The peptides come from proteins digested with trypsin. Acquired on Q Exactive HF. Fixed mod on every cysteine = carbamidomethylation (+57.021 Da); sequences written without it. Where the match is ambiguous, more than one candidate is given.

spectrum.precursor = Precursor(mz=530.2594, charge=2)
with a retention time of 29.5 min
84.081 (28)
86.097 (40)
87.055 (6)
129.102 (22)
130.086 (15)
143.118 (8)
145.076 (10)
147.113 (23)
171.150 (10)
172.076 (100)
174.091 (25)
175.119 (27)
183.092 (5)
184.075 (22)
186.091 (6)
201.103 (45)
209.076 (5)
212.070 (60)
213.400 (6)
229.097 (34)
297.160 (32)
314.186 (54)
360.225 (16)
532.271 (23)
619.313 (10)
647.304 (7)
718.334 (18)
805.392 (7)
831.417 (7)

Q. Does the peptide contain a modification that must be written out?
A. Nope.

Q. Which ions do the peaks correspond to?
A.
- a3, 314.186
- a2, 201.103
- immonium L/I, 86.097
- b2, 229.097
- y1, 175.119
- y4, 532.271
- y6, 718.334
- y7, 831.417

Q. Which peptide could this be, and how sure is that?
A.
- MPLDADELR - 98%

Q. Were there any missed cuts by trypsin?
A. No missed sites.

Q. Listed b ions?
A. b2.